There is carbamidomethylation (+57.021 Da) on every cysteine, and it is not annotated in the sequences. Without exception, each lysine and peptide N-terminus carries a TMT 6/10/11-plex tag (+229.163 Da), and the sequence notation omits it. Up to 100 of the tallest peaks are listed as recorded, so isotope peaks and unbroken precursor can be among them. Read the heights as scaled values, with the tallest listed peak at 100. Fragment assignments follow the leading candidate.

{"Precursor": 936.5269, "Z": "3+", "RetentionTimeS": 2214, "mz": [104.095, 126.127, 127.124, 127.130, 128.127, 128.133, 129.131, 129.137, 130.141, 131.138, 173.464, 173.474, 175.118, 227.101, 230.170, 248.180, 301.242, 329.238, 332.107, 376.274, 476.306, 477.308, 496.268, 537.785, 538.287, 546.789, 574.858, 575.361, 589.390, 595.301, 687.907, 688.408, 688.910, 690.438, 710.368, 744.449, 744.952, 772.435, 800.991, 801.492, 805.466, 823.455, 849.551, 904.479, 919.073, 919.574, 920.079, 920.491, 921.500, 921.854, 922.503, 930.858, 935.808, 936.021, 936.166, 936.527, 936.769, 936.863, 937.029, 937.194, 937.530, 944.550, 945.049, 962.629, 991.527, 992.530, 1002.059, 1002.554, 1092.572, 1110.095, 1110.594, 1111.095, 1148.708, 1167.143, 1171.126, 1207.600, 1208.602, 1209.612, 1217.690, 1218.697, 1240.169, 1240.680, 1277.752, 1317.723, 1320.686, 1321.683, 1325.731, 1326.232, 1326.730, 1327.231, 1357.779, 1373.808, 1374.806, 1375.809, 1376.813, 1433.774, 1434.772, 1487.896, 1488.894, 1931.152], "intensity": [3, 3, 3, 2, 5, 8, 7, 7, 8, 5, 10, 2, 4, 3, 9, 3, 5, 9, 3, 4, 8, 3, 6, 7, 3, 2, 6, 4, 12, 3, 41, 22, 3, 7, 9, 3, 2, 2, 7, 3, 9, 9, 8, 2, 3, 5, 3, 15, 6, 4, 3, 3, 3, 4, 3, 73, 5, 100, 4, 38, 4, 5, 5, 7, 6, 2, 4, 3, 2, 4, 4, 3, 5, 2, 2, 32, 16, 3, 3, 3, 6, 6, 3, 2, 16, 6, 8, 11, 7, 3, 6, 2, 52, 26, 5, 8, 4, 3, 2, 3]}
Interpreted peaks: 849.551 y6 | 962.629 y7 +L | 1148.708 y8 +W | 574.858 y8 2+ | 1277.752 y9 +E | 1374.806 y10 +P | 687.907 y10 2+ | 1487.896 y11 +I | 744.449 y11 2+ | 800.991 y12 2+ +L | 944.550 y15 2+ +ATD | 1002.059 y16 2+ +D | 1110.095 y18 2+ +TD | 1240.169 y20 2+ +FI | 329.238 b1 +V | 476.306 b2 +F | 589.390 b3 +I | 690.438 b4 +T | 805.466 b5 +D | 920.491 b6 +D | 991.527 b7 +A | 1092.572 b8 +T | 1207.600 b9 +D | 1320.686 b10 +L | 1433.774 b11 +I | 1357.779 y10-NH3 | 301.242 a1 | 930.858 precursor-NH3 3+ | 936.527 precursor 3+ | 227.101 int(PE) | 332.107 int(TDD) | 230.170 cleaved tag | 126.127 reporter | 127.124 reporter | 127.130 reporter | 128.127 reporter | 128.133 reporter | 129.131 reporter | 129.137 reporter | 130.141 reporter | 131.138 reporter | 477.308 b2 isotope | 575.361 y8 2+ isotope | 688.408 y10 2+ isotope | 688.910 y10 2+ 2nd isotope | 744.952 y11 2+ isotope | 801.492 y12 2+ isotope | 921.500 b6 isotope | 922.503 b6 2nd isotope | 936.863 precursor 3+ isotope | 937.194 precursor 3+ 2nd isotope | 937.530 precursor 3+ 3rd isotope | 945.049 y15 2+ isotope | 992.530 b7 isotope | 1002.554 y16 2+ isotope | 1110.594 y18 2+ isotope | 1111.095 y18 2+ 2nd isotope | 1208.602 b9 isotope | 1209.612 b9 2nd isotope | 1240.680 y20 2+ isotope | 1321.683 b10 isotope | 1375.809 y10 isotope | 1376.813 y10 2nd isotope | 1434.772 b11 isotope | 1488.894 y11 isotope
Match: VFITDDATDLIPEWLGFIKGV [0.99]
Molecular formula: C128[13C]8H209N25[15N]2O36 | Monoisotopic mass: 2806.5563 Da | Intensity explained: 83% | Bonds covered: 15 of 20 | Protein's organism: Chaetomium thermophilum | Observed mass: 2806.559 Da | Residues the ladder does not order: G16-V21

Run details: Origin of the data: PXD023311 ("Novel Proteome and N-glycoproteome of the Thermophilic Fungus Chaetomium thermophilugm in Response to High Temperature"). Material from Thermochaetoides thermophila was analysed. Sample details: strain: CGMCC 3.17990; material: mycelium; medium: CCM medium; time: 3 days growth; temperature: 30, 50 and 55 °C mixed in one TMT set; fraction: 18. Enzyme used for proteolysis: trypsin. Run on Q Exactive Plus, fragmented with HCD.